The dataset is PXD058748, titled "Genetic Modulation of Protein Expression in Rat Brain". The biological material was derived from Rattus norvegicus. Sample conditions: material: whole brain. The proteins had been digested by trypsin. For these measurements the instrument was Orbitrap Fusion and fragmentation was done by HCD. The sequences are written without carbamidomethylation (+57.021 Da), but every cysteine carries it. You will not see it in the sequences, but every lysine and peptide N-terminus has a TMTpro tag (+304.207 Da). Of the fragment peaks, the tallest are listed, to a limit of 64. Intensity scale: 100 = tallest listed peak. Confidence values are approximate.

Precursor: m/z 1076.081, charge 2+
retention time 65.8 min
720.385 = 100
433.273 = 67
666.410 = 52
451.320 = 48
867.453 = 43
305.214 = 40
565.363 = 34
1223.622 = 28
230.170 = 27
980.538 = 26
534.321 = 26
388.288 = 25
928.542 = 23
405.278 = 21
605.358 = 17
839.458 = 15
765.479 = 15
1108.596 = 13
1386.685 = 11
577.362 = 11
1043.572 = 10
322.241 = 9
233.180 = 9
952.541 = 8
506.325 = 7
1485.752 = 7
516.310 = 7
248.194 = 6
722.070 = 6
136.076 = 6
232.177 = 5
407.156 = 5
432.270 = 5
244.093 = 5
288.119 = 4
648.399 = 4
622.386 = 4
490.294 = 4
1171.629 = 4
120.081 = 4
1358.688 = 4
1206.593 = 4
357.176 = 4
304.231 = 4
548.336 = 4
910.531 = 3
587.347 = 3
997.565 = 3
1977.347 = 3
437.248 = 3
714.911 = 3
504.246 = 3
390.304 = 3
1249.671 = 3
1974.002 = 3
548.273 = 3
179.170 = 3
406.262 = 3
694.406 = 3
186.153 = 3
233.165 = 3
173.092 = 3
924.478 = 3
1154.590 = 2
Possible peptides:
1) QTADFLQDYVTNK: secure
Modified residues: only the fixed ones; Chemical formula: C84[13C]14H153N19[15N]4O30; Calculated monoisotopic mass: 2150.1505 Da; Intensity explained: 83%; Backbone bonds with an ion: 12 of 12; Protein's organism: Rattus norvegicus; Neutral mass: 2150.147 Da; Order not fixed by the main ion series: none
Peak labels: 120.08 (imm F); 136.08 (imm Y); 173.09 (internal-TA); 244.09 (internal-QD); 288.12 (internal-TAD); 305.21 (whole tag); 357.18 (internal-LQD); 405.28 (a1); 407.16 (internal-QDY); 433.27 (b1); 451.32 (y1); 504.25 (internal-DFLQ); 506.33 (a2); 516.31 (b2-H2O); 534.32 (b2); 548.34 (y2-NH3); 565.36 (y2); 577.36 (a3); 587.35 (b3-H2O); 605.36 (b3); 648.40 (y3-H2O); 666.41 (y3); 720.39 (b4); 765.48 (y4); 839.46 (a5); 867.45 (b5); 910.53 (y5-H2O); 928.54 (y5); 952.54 (a6); 980.54 (b6); 1043.57 (y6); 1108.60 (b7); 1171.63 (y7); 1206.59 (b8-NH3); 1223.62 (b8); 1358.69 (a9); 1386.69 (b9); 1485.75 (b10)